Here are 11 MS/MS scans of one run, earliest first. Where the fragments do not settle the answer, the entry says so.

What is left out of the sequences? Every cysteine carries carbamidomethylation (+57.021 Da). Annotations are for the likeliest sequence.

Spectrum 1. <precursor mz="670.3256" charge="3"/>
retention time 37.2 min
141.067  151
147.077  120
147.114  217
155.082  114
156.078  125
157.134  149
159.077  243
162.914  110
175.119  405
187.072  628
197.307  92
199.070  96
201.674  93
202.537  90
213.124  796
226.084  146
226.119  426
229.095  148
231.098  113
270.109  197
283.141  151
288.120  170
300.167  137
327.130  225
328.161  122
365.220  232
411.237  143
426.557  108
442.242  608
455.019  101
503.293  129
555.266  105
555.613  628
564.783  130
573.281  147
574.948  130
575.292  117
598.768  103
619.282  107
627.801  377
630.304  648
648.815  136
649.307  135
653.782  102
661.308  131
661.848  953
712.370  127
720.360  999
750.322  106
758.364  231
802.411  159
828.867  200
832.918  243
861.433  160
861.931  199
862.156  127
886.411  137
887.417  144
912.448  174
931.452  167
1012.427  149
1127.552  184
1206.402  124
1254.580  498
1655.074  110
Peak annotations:
internal GP: 155.082
a2: 159.077
y1: 175.119
b2: 187.072
internal PQ: 226.119
internal ET: 231.098
b3-H2O: 270.109
internal GPQ: 283.141
b3: 288.120
b4-H2O: 327.130
internal PQGK: 411.237
y4: 442.242
y5: 573.281
y13-NH3 2+: 619.282
y13 2+: 627.801
y6: 630.304
y15 2+: 720.360
y7: 758.364
y17 2+: 832.918
y18 2+: 861.433
y18 2+ 13C: 861.931
y9: 886.411
y9 13C: 887.417
y13: 1254.580
Best hit: GETGPQGKP(ox)GPTGAQGMP(ox)GPR
Confidence in the match: 60%
Other candidates: GETGPQGKP(ox)GPTGAQGMPGP(ox)R (5%)
Too few site-determining ions to place the modification firmly.

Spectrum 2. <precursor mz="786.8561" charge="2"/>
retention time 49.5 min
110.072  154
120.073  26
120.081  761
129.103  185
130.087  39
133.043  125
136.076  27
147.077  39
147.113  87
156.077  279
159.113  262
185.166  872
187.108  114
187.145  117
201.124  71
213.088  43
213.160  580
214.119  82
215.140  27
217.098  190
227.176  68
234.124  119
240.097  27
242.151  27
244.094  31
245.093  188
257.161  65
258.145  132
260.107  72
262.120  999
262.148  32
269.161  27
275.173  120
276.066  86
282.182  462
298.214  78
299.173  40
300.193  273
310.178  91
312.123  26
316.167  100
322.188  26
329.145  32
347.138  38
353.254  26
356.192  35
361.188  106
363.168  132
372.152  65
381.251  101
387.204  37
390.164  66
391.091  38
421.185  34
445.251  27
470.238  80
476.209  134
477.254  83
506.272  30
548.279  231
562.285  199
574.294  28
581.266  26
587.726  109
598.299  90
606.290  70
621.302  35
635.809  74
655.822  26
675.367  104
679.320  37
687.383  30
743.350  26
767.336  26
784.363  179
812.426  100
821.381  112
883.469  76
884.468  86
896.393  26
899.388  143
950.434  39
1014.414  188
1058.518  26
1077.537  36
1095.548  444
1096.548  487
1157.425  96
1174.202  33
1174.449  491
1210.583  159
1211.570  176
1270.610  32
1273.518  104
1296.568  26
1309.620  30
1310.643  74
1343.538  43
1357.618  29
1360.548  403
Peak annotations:
imm H: 110.072
imm C(cam): 133.043
y1: 156.077
a2: 185.166
b2: 213.160
y2: 269.161
b3-H2O: 282.182
b3: 300.193
internal SVC: 347.138
y3: 356.192
internal EQN: 372.152
b4-H2O: 381.251
internal CDD: 391.091
y4: 470.238
y5-NH3: 581.266
y10 2+: 587.726
y5: 598.299
y7-NH3: 767.336
y7: 784.363
y8: 899.388
y9: 1014.414
y10-NH3: 1157.425
y10: 1174.449
y11: 1273.518
y12: 1360.548
Best hit: VISVCDDGEQNSIH
Confidence in the match: 99%

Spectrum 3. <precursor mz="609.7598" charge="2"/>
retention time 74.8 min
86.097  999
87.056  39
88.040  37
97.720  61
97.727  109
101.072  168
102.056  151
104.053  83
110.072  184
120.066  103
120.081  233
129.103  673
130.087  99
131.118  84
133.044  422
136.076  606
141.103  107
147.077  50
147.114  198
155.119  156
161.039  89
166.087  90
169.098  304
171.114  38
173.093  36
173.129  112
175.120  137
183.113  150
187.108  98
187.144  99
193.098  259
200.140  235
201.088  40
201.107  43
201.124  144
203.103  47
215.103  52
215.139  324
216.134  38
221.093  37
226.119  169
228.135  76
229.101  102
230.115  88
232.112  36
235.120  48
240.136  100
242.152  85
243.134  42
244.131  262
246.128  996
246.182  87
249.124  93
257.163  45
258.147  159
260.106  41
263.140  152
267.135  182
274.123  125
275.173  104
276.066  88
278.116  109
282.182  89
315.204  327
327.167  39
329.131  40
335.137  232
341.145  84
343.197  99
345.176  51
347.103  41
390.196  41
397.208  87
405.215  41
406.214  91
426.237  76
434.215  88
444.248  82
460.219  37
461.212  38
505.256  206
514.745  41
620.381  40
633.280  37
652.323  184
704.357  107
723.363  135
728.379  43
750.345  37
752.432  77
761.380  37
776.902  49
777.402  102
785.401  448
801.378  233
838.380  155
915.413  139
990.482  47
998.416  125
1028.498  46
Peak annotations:
imm D: 88.040
imm F: 120.081
imm C(cam): 133.044
imm Y: 136.076
y1: 175.120
a2: 193.098
b2: 221.093
y3: 434.215
y4: 505.256
y5: 652.323
y6: 723.363
y7: 838.380
y8: 998.416
Best hit: GYCDAFAVCR
Confidence in the match: 95%

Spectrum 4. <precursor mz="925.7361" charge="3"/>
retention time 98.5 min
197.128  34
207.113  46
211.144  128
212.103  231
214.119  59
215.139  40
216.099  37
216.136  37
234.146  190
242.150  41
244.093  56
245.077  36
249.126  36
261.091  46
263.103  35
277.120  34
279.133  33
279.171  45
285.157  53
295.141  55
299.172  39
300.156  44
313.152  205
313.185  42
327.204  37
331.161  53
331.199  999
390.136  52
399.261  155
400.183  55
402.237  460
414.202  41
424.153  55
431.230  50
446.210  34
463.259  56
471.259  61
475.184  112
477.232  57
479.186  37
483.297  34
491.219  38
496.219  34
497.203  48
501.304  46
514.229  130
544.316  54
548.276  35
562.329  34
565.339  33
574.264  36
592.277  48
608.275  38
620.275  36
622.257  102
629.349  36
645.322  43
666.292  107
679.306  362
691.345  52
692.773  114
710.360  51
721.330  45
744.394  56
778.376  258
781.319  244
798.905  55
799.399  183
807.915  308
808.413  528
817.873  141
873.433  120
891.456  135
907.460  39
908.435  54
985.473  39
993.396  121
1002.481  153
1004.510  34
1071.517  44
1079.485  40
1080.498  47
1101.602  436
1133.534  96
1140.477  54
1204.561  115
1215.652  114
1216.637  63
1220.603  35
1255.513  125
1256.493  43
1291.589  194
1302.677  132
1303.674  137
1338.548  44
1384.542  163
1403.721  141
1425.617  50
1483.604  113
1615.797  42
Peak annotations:
y2-H2O: 216.136
y2: 234.146
y5-H2O 2+: 242.150
internal QVA: 299.172
y3-H2O: 313.185
y3: 331.199
internal MEE: 390.136
y4: 402.237
internal DQVA: 414.202
b4: 446.210
internal DPDF: 475.184
y5-H2O: 483.297
internal FDEV: 491.219
b9 2+: 497.203
y5: 501.304
b6: 666.292
b12 2+: 692.773
y7: 744.394
b7: 781.319
y15 2+: 817.873
y8: 873.433
b9: 993.396
y9: 1002.481
y10: 1133.534
b10: 1140.477
y11: 1204.561
b11: 1255.513
y12: 1291.589
b12: 1384.542
b13: 1483.604
Best hit: KGMEGYDPDFDEVSAMEEDQVAPSK via the M+1 peak
Confidence in the match: 99%

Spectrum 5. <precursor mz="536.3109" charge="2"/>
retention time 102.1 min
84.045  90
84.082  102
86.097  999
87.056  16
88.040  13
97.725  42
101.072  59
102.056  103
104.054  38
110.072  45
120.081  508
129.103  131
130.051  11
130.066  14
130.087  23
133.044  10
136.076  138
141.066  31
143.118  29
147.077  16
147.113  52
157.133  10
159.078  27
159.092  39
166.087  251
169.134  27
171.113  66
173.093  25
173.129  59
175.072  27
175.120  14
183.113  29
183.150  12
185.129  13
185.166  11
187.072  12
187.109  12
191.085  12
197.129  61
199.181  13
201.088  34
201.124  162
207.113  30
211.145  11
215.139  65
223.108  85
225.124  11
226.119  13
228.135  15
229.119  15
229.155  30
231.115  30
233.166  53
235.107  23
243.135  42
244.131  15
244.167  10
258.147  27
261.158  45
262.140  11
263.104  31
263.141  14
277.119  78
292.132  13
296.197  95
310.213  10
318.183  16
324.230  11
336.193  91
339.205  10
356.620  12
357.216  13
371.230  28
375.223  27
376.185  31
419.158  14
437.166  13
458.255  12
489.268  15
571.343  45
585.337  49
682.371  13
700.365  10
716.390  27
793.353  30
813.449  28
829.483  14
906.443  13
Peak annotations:
imm E-H2O: 84.045
imm K-NH3: 84.082
imm L/I: 86.097
imm N: 87.056
imm D: 88.040
a1: 102.056
y1-H2O: 129.103
y1-NH3: 130.087
y1: 147.113
y2-NH3: 187.109
a2: 215.139
b2-H2O: 225.124
b2: 243.135
y3-NH3: 244.131
y3: 261.158
y4: 376.185
y5: 489.268
y7: 716.390
y8: 829.483
Best hit: ELINLLDGGK
Confidence in the match: 80%

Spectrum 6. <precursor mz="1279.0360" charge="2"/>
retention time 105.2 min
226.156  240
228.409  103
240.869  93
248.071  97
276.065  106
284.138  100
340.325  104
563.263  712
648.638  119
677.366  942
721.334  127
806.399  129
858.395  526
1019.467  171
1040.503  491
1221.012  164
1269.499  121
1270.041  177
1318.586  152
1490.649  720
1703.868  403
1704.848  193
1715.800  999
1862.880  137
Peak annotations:
internal PK: 226.156
a2: 248.071
b2: 276.065
y5: 677.366
y6: 806.399
y14 2+: 858.395
y8: 1040.503
y20 2+: 1221.012
p-H2O 2+: 1269.499
y10: 1318.586
y12: 1490.649
y14: 1715.800
y15: 1862.880
Best hit: DCEDSSFPKGDYDSFEPELYR via the M+1 peak
Confidence in the match: 90%

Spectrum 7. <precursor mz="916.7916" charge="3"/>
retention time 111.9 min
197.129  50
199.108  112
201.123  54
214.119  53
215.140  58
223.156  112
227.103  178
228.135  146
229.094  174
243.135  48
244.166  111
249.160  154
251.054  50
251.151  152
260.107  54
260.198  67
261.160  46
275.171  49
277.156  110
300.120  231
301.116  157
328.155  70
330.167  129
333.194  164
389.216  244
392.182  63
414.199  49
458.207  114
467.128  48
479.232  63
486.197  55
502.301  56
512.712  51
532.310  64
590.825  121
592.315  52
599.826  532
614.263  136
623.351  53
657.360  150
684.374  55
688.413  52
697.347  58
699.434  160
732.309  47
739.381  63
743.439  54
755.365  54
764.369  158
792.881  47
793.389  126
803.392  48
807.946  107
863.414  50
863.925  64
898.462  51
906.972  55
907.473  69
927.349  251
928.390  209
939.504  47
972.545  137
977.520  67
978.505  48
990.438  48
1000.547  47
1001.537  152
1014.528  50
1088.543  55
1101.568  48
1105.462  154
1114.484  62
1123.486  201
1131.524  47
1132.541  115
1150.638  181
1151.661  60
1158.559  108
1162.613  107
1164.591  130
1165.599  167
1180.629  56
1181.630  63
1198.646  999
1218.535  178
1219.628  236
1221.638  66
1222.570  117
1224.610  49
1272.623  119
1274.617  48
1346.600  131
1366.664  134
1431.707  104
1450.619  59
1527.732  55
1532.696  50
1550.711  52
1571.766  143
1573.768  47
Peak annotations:
internal GGV: 214.119
internal NGG: 229.094
y4-NH3 2+: 243.135
a2: 249.160
y2: 275.171
b2: 277.156
y3: 389.216
b3: 392.182
y4: 502.301
y10-H2O 2+: 590.825
y10 2+: 599.826
y6: 743.439
b7: 927.349
y8: 972.545
b9-H2O: 1105.462
b9: 1123.486
y10-H2O: 1180.629
y10-NH3: 1181.630
y10: 1198.646
b13: 1450.619
b14-NH3: 1532.696
Best hit: YLDPDCYPVVNGGVPETQQLLNQK via the M+1 peak
Confidence in the match: 85%

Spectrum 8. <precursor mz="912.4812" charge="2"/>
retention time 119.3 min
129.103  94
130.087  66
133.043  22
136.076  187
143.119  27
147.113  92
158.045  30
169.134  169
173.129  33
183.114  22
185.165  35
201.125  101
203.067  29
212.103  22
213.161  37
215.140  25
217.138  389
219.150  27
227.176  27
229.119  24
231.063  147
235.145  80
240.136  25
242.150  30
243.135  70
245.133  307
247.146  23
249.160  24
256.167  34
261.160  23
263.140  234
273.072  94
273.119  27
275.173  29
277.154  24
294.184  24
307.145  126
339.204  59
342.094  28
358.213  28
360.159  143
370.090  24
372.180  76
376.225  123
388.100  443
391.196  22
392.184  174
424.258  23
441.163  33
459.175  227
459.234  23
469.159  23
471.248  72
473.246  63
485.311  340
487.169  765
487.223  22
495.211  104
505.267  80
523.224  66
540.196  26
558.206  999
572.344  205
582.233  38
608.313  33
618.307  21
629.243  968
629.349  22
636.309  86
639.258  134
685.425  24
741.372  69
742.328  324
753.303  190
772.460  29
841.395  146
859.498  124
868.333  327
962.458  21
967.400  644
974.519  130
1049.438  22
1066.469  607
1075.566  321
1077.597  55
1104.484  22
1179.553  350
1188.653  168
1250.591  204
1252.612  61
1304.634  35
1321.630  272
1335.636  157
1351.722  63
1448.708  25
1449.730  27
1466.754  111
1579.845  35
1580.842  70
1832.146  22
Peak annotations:
y1-H2O: 129.103
y1-NH3: 130.087
imm Y: 136.076
y1: 147.113
a2: 217.138
b2: 245.133
y2: 275.173
internal PLQ: 339.204
b3: 358.213
internal MLD: 360.159
internal LDY: 392.184
b4: 473.246
y4: 485.311
internal LDYL: 505.267
internal MLDY: 523.224
y5: 572.344
a5: 608.313
b5: 636.309
y6: 685.425
y7: 772.460
y8: 859.498
y9: 974.519
y10: 1075.566
y11: 1188.653
b11: 1252.612
b12-H2O: 1321.630
y12: 1351.722
y13-NH3: 1449.730
y13: 1466.754
Best hit: IMLDYLTDSSISPLQK
Confidence in the match: 99%

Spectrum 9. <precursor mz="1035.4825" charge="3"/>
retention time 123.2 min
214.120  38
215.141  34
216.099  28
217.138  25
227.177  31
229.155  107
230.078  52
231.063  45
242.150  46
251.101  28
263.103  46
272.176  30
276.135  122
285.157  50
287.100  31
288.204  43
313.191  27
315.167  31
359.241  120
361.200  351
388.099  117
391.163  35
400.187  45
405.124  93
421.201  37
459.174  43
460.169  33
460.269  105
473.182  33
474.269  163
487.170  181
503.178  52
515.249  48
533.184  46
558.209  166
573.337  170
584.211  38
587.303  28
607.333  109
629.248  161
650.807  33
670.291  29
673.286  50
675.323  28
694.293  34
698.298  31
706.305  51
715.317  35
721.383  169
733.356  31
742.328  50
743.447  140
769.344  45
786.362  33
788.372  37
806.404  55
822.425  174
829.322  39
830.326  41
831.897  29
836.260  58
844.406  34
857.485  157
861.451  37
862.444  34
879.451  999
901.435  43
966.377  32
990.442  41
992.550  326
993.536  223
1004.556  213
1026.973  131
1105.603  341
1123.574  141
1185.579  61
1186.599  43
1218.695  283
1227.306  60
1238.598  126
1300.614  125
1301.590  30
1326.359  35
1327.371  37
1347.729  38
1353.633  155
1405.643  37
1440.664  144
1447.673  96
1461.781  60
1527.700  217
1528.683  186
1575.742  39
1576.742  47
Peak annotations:
internal VN: 214.120
internal QS: 216.099
internal ND: 230.078
internal DD: 231.063
internal DF: 263.103
internal FQ: 276.135
b3: 285.157
internal NDG: 287.100
y2: 361.200
internal DFQ: 391.163
b4: 400.187
internal SSDD: 405.124
y3: 460.269
y4: 607.333
b13 2+: 650.807
b7: 673.286
y5: 721.383
b8-NH3: 769.344
b8: 786.362
b15 2+: 788.372
y6: 822.425
b16 2+: 831.897
y7-H2O: 861.451
y7: 879.451
b19 2+: 990.442
y8: 992.550
y9: 1123.574
b12: 1185.579
y10: 1238.598
b13: 1300.614
y11: 1353.633
y12: 1440.664
b14: 1447.673
y13: 1527.700
b15: 1575.742
b15 13C: 1576.742
Best hit: AVNDGTDLGKDVDFQSSDDMLGTNFVWR via the M+2 peak
Confidence in the match: 99%

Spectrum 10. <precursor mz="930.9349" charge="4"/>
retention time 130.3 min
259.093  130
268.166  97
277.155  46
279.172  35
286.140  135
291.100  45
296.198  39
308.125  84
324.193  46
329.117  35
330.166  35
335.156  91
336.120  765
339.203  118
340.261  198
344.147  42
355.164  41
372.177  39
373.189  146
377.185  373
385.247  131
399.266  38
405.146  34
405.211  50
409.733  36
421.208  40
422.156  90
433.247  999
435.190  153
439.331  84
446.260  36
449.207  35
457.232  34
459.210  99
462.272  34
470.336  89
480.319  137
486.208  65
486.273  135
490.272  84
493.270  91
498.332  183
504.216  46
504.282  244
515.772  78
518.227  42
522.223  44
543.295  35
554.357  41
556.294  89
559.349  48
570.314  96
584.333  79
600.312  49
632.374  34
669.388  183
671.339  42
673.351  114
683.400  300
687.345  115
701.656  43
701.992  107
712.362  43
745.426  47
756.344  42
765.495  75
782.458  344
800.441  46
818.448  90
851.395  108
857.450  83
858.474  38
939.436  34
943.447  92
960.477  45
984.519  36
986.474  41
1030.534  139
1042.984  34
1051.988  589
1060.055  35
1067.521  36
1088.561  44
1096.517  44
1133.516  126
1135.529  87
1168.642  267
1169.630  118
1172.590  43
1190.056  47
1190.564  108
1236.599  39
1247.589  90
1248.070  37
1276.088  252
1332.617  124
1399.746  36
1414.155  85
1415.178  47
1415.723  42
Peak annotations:
internal LGD: 286.140
a3: 308.125
internal SLE: 330.166
b3: 336.120
internal LEE: 372.177
y3: 405.211
y6 2+: 409.733
internal EEY: 422.156
b4: 435.190
internal YLGD: 449.207
internal SLEE: 459.210
b5-H2O: 504.216
y8 2+: 515.772
b5: 522.223
y5: 632.374
y17 3+: 701.656
y17 3+ 13C: 701.992
y6-H2O: 800.441
y6: 818.448
y8: 1030.534
y17-H2O 2+: 1042.984
y17 2+: 1051.988
y18 2+: 1133.516
y19 2+: 1190.056
y19 2+ 13C: 1190.564
y20 2+: 1247.589
y21 2+: 1276.088
y22 2+: 1332.617
y23 2+: 1414.155
Best hit: DGYVSLEEYLGDLYPESEKEDEEPDWVKTER via the M+1 peak
Confidence in the match: 90%

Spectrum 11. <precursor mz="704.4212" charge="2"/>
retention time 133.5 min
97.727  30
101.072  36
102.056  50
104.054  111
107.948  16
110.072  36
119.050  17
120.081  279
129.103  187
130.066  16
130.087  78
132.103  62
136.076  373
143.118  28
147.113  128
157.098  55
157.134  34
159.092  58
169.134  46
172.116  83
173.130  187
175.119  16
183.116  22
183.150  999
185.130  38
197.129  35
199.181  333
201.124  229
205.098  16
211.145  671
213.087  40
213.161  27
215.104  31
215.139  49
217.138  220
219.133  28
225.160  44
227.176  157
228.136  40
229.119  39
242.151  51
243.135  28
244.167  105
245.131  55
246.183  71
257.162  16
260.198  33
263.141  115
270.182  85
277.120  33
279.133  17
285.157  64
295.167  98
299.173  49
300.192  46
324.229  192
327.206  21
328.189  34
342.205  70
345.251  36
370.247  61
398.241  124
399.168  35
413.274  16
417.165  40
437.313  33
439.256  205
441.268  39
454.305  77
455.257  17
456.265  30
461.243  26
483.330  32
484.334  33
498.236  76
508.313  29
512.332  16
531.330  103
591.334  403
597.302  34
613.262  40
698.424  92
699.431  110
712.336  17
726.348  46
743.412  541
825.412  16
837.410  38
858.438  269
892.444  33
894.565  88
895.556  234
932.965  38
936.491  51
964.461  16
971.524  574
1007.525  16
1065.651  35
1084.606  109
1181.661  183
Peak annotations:
y1-H2O: 129.103
y1-NH3: 130.087
y1: 147.113
imm W: 159.092
a2: 199.181
b2: 227.176
y2: 246.183
b3: 324.229
internal ILD: 342.205
y3: 345.251
internal PDW: 399.168
b4: 437.313
internal PILD: 439.256
internal PDWV: 498.236
y4: 531.330
y10 2+: 591.334
internal PDWVV: 597.302
y6: 743.412
y7: 858.438
y8: 971.524
y9: 1084.606
y10: 1181.661
Best hit: LLPILDPDWVVK
Confidence in the match: 99%

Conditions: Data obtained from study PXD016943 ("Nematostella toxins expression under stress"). Sample species: Nematostella vectensis. Sample details: material: whole polyps (3 females pooled); strain: North Carolina population; treatment: control (20 °C, normal conditions). Digestion enzyme: trypsin. MS instrument: Q Exactive | fragmentation: HCD.